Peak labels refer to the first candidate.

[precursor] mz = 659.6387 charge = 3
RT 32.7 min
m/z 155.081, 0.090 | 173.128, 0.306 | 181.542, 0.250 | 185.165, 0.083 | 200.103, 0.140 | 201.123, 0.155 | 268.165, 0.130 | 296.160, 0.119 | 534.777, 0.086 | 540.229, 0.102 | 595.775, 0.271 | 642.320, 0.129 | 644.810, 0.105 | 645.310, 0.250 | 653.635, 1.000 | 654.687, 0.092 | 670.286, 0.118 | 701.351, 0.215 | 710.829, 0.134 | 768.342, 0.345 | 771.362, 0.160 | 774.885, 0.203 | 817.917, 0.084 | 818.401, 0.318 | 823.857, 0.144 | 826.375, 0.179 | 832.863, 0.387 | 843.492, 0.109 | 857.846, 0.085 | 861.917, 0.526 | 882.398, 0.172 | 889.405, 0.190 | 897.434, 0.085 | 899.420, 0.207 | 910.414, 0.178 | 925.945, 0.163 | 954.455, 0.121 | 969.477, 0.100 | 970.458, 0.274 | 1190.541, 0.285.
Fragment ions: y5 642.320, y6 +E 771.362, y7 +Q 899.420, y8 +A 970.458, y10 +GY 1190.541, y10^2 595.775, y11^2 +V 645.310, y12^2 +M 710.829, y13^2 +D 768.342, y14^2 +E 832.863, y15^2 +I 889.405, b2 +QA 200.103, y7-17 882.398, y14-18^2 823.857, b3-17 296.160, b5-17 540.229, b6-18 670.286, b8-18 826.375, precursor-18^3 653.635
Candidates, best first:
1. QAIEDMVGYAQETQHEK (99%)
Mass error: -0.1 ppm
Matched intensity: 57%
Cleavages seen: 10 of 16
Neutral mass: 1975.894 Da
Termini: one end was not made by the enzyme
Residues whose order the peaks leave open: Q1-A2, G8-Y9, T13-K17

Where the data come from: The specimen is from Homo sapiens. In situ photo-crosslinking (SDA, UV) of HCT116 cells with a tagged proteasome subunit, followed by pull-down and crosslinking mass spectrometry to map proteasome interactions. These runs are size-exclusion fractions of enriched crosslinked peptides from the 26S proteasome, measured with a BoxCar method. Sample conditions: treatment: in situ SDA crosslinking with UV; fraction: SEC fraction 8. Proteolytic enzyme: trypsin. The data come from Orbitrap Eclipse.